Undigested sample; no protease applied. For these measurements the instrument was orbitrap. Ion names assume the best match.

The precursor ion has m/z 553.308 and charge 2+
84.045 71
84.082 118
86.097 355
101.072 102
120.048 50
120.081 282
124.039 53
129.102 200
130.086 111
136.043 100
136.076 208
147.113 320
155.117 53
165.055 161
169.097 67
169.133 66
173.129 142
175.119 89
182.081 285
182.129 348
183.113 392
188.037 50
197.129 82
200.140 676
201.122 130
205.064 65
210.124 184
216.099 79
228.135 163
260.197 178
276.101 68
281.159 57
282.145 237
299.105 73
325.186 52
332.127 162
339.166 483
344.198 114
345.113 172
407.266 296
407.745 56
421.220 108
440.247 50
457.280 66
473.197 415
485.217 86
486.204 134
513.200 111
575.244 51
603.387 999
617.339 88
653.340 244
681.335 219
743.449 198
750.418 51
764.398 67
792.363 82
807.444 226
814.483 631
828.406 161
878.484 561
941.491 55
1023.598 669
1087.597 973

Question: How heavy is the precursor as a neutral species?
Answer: A neutral mass of 1104.601 Da follows from (m/z − 1.00728) × 2.

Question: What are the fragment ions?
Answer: 84.045 -> imm(Q-NH3), 84.082 -> imm(K-NH3), 86.097 -> imm(L/I), 101.072 -> a1, 120.081 -> imm(F), 129.102 -> y1-H2O, 130.086 -> y1-NH3, 147.113 -> y1, 169.133 -> PV-CO internal, 197.129 -> PV internal, 200.140 -> a2, 205.064 -> GM(+15.99) internal, 210.124 -> b2-H2O, 228.135 -> b2, 260.197 -> y2, 276.101 -> AGM(+15.99) internal, 281.159 -> b3-H2O, 282.145 -> b3-NH3, 339.166 -> b4-NH3, 344.198 -> PVF internal, 407.266 -> y3, 457.280 -> PVFL internal, 485.217 -> b5-H2O, 486.204 -> b5-NH3, 603.387 -> y5, 681.335 -> b7-H2O, 743.449 -> y7-CH4SO, 750.418 -> y6, 807.444 -> y7, 814.483 -> y8-CH4SO, 828.406 -> b8-H2O, 878.484 -> y8, 941.491 -> b9-H2O

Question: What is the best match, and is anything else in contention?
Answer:
1) QVAGM(+15.99)PVFLK: 99%

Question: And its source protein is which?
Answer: Serine dehydratase-like (SDSL, Q96GA7), residues 28 to 37.

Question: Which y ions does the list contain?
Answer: y1, y2, y3, y5, y6, y7 and y8.

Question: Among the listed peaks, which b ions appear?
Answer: b2.